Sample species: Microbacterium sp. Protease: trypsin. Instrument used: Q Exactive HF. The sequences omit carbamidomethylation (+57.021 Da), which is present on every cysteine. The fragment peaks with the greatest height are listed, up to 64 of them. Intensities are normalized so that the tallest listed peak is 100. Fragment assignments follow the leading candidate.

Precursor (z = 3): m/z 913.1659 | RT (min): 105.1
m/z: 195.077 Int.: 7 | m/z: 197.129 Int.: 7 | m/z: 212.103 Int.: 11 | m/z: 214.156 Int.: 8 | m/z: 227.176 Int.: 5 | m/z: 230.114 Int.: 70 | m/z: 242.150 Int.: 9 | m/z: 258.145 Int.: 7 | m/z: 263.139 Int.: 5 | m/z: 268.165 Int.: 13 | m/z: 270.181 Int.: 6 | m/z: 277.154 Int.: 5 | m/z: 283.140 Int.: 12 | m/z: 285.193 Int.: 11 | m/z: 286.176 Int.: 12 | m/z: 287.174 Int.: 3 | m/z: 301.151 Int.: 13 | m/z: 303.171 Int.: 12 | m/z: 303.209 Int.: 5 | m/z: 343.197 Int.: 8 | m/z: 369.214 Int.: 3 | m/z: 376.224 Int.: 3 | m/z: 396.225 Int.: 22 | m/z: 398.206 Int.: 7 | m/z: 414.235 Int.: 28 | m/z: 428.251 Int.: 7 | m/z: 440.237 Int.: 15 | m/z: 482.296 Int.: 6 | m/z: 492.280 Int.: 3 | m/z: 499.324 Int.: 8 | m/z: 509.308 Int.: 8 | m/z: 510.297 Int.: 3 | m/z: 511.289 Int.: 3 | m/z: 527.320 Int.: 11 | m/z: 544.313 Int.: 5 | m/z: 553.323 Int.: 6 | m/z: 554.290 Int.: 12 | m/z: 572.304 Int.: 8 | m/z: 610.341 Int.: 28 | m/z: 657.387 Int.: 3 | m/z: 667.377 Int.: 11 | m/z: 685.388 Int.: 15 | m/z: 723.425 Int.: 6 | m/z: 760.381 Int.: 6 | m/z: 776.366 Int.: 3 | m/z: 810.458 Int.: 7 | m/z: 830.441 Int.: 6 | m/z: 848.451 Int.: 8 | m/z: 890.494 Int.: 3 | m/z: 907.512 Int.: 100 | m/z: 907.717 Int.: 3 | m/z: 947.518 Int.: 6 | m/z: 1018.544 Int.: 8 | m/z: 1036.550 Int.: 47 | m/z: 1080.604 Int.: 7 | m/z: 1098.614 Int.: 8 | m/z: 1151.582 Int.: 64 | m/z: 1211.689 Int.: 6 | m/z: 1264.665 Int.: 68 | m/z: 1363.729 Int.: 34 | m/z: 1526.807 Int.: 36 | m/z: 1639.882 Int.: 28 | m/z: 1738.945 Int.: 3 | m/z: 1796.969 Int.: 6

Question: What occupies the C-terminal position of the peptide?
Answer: Arginine (R).

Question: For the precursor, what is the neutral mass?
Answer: Result 2736.476 Da; calc: (m/z − 1.00728) × 3.

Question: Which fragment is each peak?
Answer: 212.103: int. TQ-18, 214.156: int. QI-28, 230.114: int. TQ, 242.150: int. QI, 258.145: int. IGS, 263.139: int. YV, 268.165: b3-18, 270.181: int. GVL, 277.154: int. LY, 283.140: int. ATQ-18, 286.176: b3, 301.151: int. ATQ, 343.197: int. TQI, 376.224: int. VLY, 396.225: b4-18, 414.235: b4, 440.237: y3, 499.324: a5, 509.308: b5-18, 510.297: b5-17, 527.320: b5, 553.323: y4, 610.341: y5, 723.425: y6, 810.458: y7, 907.512: y8, 1018.544: y9-18, 1036.550: y9, 1080.604: b12-18, 1098.614: b12, 1151.582: y10, 1211.689: b13, 1264.665: y11, 1363.729: y12, 1526.807: y13, 1639.882: y14, 1738.945: y15

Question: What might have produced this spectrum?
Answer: {"LATQIGSGLTGVLYVLDEPSIGLHQR": "confident"}